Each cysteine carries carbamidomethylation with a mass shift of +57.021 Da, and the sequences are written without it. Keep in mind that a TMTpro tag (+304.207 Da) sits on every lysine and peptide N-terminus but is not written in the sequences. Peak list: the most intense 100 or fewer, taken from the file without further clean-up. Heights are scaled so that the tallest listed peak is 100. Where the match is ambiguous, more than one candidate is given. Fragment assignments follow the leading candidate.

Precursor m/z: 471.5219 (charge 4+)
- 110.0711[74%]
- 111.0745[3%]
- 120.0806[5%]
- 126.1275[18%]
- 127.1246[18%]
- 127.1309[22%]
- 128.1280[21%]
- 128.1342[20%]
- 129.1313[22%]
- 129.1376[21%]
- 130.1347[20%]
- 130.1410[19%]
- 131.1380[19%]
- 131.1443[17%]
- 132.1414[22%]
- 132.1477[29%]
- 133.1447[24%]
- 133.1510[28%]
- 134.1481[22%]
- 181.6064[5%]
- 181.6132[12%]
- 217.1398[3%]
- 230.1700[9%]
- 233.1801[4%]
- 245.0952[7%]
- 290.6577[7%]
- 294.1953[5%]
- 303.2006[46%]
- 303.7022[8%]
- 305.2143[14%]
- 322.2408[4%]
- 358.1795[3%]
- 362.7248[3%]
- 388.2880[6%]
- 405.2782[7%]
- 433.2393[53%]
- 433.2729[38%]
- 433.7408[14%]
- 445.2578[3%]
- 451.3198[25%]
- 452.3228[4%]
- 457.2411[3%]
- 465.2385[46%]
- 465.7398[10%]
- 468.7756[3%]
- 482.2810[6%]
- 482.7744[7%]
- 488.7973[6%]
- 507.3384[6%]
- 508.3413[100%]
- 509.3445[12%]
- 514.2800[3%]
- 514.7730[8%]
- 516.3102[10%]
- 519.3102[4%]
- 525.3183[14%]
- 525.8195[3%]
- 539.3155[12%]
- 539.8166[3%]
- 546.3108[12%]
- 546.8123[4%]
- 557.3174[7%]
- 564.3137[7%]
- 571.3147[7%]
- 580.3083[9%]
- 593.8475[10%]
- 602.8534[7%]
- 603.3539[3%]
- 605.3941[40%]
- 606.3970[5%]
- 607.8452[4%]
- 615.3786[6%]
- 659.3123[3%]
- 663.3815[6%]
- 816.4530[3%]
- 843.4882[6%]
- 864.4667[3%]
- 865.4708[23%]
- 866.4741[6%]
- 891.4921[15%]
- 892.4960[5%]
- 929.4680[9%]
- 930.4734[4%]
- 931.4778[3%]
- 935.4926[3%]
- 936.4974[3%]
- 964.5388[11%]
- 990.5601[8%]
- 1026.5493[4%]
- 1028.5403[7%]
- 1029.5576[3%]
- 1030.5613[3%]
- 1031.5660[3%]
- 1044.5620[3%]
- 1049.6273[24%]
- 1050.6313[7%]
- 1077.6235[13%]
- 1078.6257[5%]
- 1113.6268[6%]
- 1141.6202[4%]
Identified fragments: immonium H (110.0711), immonium H M+1 (111.0745), tag reporter (126.1275), tag reporter (127.1246), tag reporter (127.1309), tag reporter (128.1280), tag reporter (128.1342), tag reporter (129.1313), tag reporter (129.1376), tag reporter (130.1347), tag reporter (130.1410), tag reporter (131.1380), tag reporter (131.1443), tag reporter (132.1414), tag reporter (132.1477), tag reporter (133.1447), tag reporter (133.1510), tag reporter (134.1481), y3++ (303.2006), y3++ M+1 (303.7022), cleaved tag (305.2143), a1 (405.2782), b1 (433.2729), y1 (451.3198), y1 M+1 (452.3228), y2 (508.3413), y2 M+1 (509.3445), b2-CH4SO (516.3102), y7++ (546.3108), y7++ M+1 (546.8123), b2 (580.3083), y8-H2O++ (593.8475), y8++ (602.8534), y8++ M+1 (603.3539), y3 (605.3941), y3 M+1 (606.3970), b3-CH4SO (615.3786), b5-CH4SO (865.4708), b5-CH4SO M+1 (866.4741), b5 (929.4680), b5 M+1 (930.4734), b5 M+2 (931.4778), b6-CH4SO (964.5388), b6 (1028.5403), b7-CH4SO (1077.6235), b7-CH4SO M+1 (1078.6257), a7 (1113.6268), b7 (1141.6202)
Top candidate: QM(ox)VIDVLHPGK + a sodium ion in place of a proton (+21.982 Da) (site open) - very likely, 90%
From protein: Small ribosomal subunit protein eS24 (RPS24, P62847)

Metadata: Derived from Homo sapiens. Sample conditions: material: Merkel cell carcinoma cells. Digestion of the proteins employed trypsin. MS instrument: Orbitrap Eclipse | fragmentation: HCD.